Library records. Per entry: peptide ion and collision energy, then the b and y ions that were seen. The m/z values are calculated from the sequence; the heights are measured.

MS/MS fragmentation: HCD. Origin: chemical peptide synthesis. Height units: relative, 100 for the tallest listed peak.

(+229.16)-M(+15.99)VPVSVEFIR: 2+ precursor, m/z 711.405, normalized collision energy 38
175.119  60 y1
288.203  6 y2
377.206  38 b1
435.271  33 y3
473.771  2 y8^2+
476.274  24 b2
564.314  5 y4
663.382  6 y5
672.395  7 b4
750.414  10 y6
759.427  8 b5
849.483  5 y7
858.496  4 b6
946.536  100 y8
987.538  9 b7
1045.604  27 y9
1134.607  3 b8

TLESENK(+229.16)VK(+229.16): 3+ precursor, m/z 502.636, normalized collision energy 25
215.139  21 b2
344.182  5 b3
376.276  9 y1
416.805  4 y3^2+
473.826  14 y4^2+
475.344  10 y2
516.282  4 b7^2+
538.347  9 y5^2+
565.816  1 b8^2+
581.863  44 y6^2+
646.385  100 y7^2+
702.927  2 y8^2+

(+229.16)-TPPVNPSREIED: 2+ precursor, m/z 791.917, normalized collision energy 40
134.045  3 y1
263.087  2 y2
331.218  100 b1
423.204  2 y7^2+
428.271  3 b2
539.814  6 b8^2+
578.286  4 y10^2+
604.335  5 b9^2+
624.392  15 b4
626.812  33 y11^2+
661.315  5 y5
725.399  7 b11^2+
738.435  31 b5
845.400  33 y7
922.520  2 b7
959.443  21 y8
1058.511  11 y9
1155.564  32 y10
1252.617  74 y11

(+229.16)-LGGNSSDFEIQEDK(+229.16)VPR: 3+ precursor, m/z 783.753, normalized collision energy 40
175.119  26 y1
272.172  51 y2
343.254  34 b1
364.753  77 y4^2+
371.240  11 y3
400.276  14 b2
422.266  13 y5^2+
457.297  8 b3
486.787  4 y6^2+
550.817  7 y7^2+
571.340  32 b4
607.359  19 y8^2+
658.372  14 b5
671.880  4 y9^2+
728.498  36 y4
745.404  33 b6
802.928  2 y11^2+
846.444  2 y12^2+
860.431  100 b7
889.960  2 y13^2+
946.981  2 y14^2+
972.568  15 y6
975.492  2 y15^2+
990.010  4 b14^2+
1004.003  9 y16^2+
1007.500  17 b8
1039.544  2 b15^2+
1088.070  8 b16^2+
1100.626  20 y7
1136.542  36 b9
1213.710  13 y8
1249.626  6 b10
1342.753  7 y9
1377.685  3 b11
1489.821  6 y10
1506.727  2 b12
1604.848  4 y11
1621.754  8 b13
1691.880  2 y12
1778.912  1 y13

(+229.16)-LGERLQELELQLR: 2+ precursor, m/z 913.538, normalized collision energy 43
175.119  100 y1
288.203  16 y2
343.254  39 b1
400.276  22 b2
416.262  9 y3
463.785  6 b6^2+
528.306  33 b7^2+
584.848  13 b8^2+
649.383  36 y10^2+
658.388  6 y5
685.419  10 b4
705.911  4 b10^2+
742.415  1 y12^2+
769.941  3 b11^2+
771.472  16 y6
798.503  11 b5
900.515  9 y7
926.562  4 b6
1028.573  11 y8
1055.605  14 b7
1141.658  13 y9
1168.689  5 b8
1297.731  16 b9
1410.815  3 b10
1538.874  2 b11

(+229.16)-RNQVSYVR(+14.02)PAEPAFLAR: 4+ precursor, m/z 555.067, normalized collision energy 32
175.119  41 y1
193.639  6 b1^2+
246.156  7 y2
250.661  12 b2^2+
253.658  2 y4^2+
314.690  10 b3^2+
337.703  29 y6^2+
359.240  11 y3
364.224  6 b4^2+
386.271  3 b1
407.740  4 b5^2+
416.245  37 b8^3+
472.275  5 b10^3+
486.269  4 y9^2+
489.272  16 b6^2+
500.314  19 b2
506.309  16 y4
515.290  100 b11^3+
538.806  10 b7^2+
547.641  5 b12^3+
571.320  17 b13^3+
571.327  2 y10^2+
577.346  8 y5
620.342  24 b14^3+
620.862  4 y11^2+
623.865  5 b8^2+
658.037  15 b15^3+
674.398  43 y6
681.716  9 b16^3+
702.393  7 y12^2+
745.909  32 y13^2+
772.431  2 b11^2+
795.444  6 y14^2+
803.441  2 y7
856.476  7 b13^2+
859.473  3 y15^2+
874.478  1 y8
916.494  2 y16^2+
930.010  11 b14^2+
971.531  8 y9
986.552  12 b15^2+